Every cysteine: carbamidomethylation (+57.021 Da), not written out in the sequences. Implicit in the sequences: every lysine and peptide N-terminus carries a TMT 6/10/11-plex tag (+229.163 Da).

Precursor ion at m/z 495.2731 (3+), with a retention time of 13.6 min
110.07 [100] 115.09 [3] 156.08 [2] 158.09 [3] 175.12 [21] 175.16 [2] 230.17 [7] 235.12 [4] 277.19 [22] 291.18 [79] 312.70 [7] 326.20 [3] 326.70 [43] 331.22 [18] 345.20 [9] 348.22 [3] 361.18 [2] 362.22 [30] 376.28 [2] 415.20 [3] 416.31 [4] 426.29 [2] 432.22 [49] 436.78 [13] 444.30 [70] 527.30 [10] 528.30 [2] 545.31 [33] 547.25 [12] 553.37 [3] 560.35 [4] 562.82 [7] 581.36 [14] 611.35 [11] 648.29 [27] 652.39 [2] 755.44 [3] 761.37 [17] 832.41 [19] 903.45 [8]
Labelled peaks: 175.12 [y1 +R]; 361.18 [y3 +GE]; 432.22 [y4 +A]; 547.25 [y5 +D]; 648.29 [y6 +T]; 761.37 [y7 +L]; 832.41 [y8 +A]; 903.45 [y9 +A]; 331.22 [b1 +T]; 444.30 [b2 +L]; 581.36 [b3 +H]; 291.18 [b3++]; 652.39 [b4 +A]; 326.70 [b4++]; 362.22 [b5++ +A]; 158.09 [y1-NH3]; 415.20 [y4-NH3]; 426.29 [b2-H2O]; 416.31 [a2]; 553.37 [a3]; 110.07 [immonium H]; 230.17 [tag ion]
Potential peptides:
* TLHAALTDAGER: almost certain
PTMs: only the fixed ones
Theoretical neutral mass: 1482.7993 Da
Mass error: -1.3 ppm
Matched intensity: 79%
Bond coverage: 10 of 11
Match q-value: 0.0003

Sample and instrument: Sampled organism(s): Qipengyuania flava. The study asks how the cold-seep bacterium Erythrobacter flavus 21-3, which lacks the Sox complex, oxidises thiosulfate and makes zero-valent sulfur. TMT proteomics compared cells grown in 2216E medium with or without 40 mM thiosulfate, harvested at 18 h and 36 h, in three biological replicates. Candidate genes were then tested with knockout mutants. Experimental condition: strain: 21-3; genome: CP032228; material: cells; genotype: wild type; medium: 2216E marine broth in artificial seawater. The proteins underwent trypsin digestion. Measured on Q Exactive Plus (HCD).